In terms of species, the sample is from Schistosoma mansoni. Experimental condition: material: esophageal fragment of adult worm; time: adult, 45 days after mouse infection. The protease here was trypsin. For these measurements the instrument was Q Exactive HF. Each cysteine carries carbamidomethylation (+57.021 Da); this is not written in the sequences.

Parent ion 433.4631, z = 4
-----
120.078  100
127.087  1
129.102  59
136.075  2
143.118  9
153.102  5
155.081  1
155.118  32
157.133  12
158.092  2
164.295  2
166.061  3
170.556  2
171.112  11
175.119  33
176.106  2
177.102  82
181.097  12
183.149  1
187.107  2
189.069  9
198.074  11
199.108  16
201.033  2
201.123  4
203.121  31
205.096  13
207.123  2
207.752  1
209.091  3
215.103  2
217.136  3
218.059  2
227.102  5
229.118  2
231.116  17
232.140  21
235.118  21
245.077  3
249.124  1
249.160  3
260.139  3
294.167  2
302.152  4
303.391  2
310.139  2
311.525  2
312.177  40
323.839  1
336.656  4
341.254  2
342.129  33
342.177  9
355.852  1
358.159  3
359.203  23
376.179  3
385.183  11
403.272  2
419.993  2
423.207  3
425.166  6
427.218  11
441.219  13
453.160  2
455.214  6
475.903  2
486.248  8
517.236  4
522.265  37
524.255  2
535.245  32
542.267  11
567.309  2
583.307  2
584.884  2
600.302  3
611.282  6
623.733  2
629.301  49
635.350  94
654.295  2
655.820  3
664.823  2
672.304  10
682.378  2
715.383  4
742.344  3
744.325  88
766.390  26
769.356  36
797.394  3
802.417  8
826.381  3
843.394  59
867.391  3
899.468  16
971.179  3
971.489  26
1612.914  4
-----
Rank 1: GFTPEDIKVDSTEHR (99%)
Modifications: none; Formula: C74H115N21O27; Calculated monoisotopic mass: 1729.8271 Da; Error: -2.2 ppm; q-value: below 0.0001; Order not shown by the fragments: G1-F2, D6-I7
Annotated peaks: y1+ = 175.119 | y2+ = 312.177 | y3+ = 441.219 | y4+ = 542.267 | y5+ = 629.301 | y6+ = 744.325 | y7+ = 843.394 | y8+ = 971.489 | y8++ = 486.248 | y10++ = 600.302 | y11++ = 664.823 | y12+++ = 475.903 | b2+ = 205.096 | y1-NH3+ = 158.092 | y2-H2O+ = 294.167 | y3-H2O+ = 423.207 | y4-H2O+ = 524.255 | y5-H2O+ = 611.282 | y11-H2O++ = 655.820 | b4-H2O+ = 385.183 | b7-H2O+ = 742.344 | a2+ = 177.102 | internal-TP-CO = 171.112 | internal-TP-H2O = 181.097 | internal-VD-CO = 187.107 | internal-TP = 199.108 | internal-DI-CO = 201.123 | internal-PE-H2O = 209.091 | internal-VD = 215.103 | internal-PE = 227.102 | internal-DI = 229.118 | internal-ED = 245.077 | internal-FT = 249.124 | internal-IKV = 341.254 | internal-PED = 342.129 | internal-EDI = 358.159 | internal-PEDI = 455.214 | internal-PEDIK = 583.307 | internal-PEDIKV = 682.378 | imm. F = 120.078
Probable co-eluting peptide: MGLLDPHTSDGR [z=3] - b2+ = 189.069 | y2+ = 232.140 | b3+ = 302.152 | y5+ = 535.245 | y6+ = 672.304 | y7+ = 769.356